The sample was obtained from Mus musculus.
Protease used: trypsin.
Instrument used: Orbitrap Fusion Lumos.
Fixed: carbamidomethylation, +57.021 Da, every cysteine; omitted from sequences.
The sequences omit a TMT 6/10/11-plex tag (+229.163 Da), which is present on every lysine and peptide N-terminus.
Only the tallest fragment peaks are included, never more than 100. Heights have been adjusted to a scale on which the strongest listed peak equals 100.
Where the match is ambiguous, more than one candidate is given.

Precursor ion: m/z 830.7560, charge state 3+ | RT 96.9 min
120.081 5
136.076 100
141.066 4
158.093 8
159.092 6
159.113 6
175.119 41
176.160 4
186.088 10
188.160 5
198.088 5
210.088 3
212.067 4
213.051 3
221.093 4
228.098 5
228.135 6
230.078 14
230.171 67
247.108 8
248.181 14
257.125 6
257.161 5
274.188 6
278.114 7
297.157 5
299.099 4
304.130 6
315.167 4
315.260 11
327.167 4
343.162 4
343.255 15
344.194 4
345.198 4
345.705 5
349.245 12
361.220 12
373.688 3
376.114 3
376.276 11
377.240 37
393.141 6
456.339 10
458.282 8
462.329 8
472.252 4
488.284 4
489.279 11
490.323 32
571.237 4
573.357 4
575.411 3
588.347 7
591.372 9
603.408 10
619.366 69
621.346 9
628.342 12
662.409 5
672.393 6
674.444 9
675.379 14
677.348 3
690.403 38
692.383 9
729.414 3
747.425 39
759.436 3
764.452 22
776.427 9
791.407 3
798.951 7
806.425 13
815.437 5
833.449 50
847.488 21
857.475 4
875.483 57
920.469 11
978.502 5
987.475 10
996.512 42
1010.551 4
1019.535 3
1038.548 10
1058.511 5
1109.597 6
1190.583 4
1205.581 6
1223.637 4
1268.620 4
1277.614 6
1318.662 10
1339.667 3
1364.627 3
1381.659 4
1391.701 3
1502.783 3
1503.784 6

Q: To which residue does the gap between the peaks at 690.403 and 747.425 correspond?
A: gap=57.022; residue=glycine (G); residue mass=57.021

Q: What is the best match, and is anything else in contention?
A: FIEAGQYNDNLYGTSVQSVR, high, 99%

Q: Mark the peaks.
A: 175.119 [y1], 274.188 [y2], 361.220 [y3], 489.279 [y4], 588.347 [y5], 675.379 [y6], 776.427 [y7], 833.449 [y8], 996.512 [y9], 1109.597 [y10], 1223.637 [y11], 377.240 [b1], 490.323 [b2], 619.366 [b3], 690.403 [b4], 747.425 [b5], 875.483 [b6], 1038.548 [b7], 1381.659 [b10], 158.093 [y1-NH3], 257.161 [y2-NH3], 344.194 [y3-NH3], 472.252 [y4-NH3], 815.437 [y8-H2O], 978.502 [y9-H2O], 672.393 [b4-H2O], 729.414 [b5-H2O], 857.475 [b6-H2O], 1364.627 [b10-NH3], 349.245 [a1], 462.329 [a2], 591.372 [a3], 662.409 [a4], 847.488 [a6], 1010.551 [a7], 186.088 [internal GQ], 221.093 [internal YG], 228.135 [internal NL], 230.078 [internal ND], 257.125 [internal AGQ], 278.114 [internal YN], 297.157 [internal SVQ-H2O], 315.167 [internal SVQ], 343.162 [internal DNL], 393.141 [internal YND], 120.081 [imm(F)], 136.076 [imm(Y)], 230.171 [intact tag]